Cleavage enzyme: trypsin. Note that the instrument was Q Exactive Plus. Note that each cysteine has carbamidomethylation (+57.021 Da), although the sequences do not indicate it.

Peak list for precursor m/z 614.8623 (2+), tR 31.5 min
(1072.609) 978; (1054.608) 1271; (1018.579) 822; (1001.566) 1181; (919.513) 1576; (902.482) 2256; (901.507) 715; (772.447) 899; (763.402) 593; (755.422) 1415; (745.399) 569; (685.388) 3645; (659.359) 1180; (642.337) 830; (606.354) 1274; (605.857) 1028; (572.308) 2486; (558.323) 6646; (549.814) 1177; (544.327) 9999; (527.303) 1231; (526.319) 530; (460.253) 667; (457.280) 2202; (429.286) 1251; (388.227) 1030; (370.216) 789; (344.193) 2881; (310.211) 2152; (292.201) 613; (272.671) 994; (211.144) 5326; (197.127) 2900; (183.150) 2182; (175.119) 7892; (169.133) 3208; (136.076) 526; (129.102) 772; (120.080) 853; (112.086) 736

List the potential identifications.
IPVFLDGGVRR
Posterior probability: 0.99

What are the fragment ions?
112.086,immonium R-NH3
120.080,immonium F
169.133,int. PV-CO
175.119,y1
183.150,a2
197.127,int. PV
211.144,b2
272.671,y5 2+
292.201,b3-H2O
310.211,b3
429.286,a4
457.280,b4
460.253,y8 2+
527.303,y5-NH3
544.327,y5
549.814,y10-NH3 2+
558.323,y10 2+
572.308,int. PVFLD
605.857,precursor-H2O 2+
606.354,precursor-NH3 2+
642.337,y6-NH3
659.359,y6
685.388,b6
755.422,y7-NH3
772.447,y7
901.507,y8-H2O
902.482,y8-NH3
919.513,y8
1001.566,y9-NH3
1018.579,y9
1054.608,b10

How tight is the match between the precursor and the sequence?
Theoretical m/z = 614.8617, thus error = +1.0 ppm.

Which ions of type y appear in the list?
y1, y5, y6, y7, y8, y9 and y10.

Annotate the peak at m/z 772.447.
The peak at m/z 772.447 belongs to y7, i.e. the last 7 residues (LDGGVRR), charge 1+.

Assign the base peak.
Peak m/z 544.327 -> y5: the last 5 residues (GGVRR), charge 1+.